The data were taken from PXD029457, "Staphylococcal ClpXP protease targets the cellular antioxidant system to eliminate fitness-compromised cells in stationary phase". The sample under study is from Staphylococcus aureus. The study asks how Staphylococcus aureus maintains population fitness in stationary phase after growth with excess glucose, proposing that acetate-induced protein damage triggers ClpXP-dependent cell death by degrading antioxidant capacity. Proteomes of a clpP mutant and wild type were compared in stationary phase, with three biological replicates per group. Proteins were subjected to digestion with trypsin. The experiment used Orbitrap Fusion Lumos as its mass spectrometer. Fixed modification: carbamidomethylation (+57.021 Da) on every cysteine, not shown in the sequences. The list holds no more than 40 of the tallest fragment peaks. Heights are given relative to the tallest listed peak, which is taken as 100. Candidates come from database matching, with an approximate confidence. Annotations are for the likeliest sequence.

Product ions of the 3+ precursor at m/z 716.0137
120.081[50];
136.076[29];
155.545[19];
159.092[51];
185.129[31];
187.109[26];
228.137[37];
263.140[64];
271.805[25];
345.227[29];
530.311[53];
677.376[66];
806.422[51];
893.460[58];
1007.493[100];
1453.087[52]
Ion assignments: y3+ +IGR at 345.227 | y5+ +GQ at 530.311 | y6+ +F at 677.376 | y7+ +E at 806.422 | y8+ +S at 893.460 | y9+ +N at 1007.493 | b2+ +VS at 187.109 | internal IN at 228.137 | imm. F at 120.081 | imm. Y at 136.076 | imm. W at 159.092
Peptide: VSFDYIDWINSEFGQIGR (0.90)
Modifications: none | Formula: C99H140N24O30 | Monoisotopic mass: 2145.0167 Da | Explained intensity: 74% | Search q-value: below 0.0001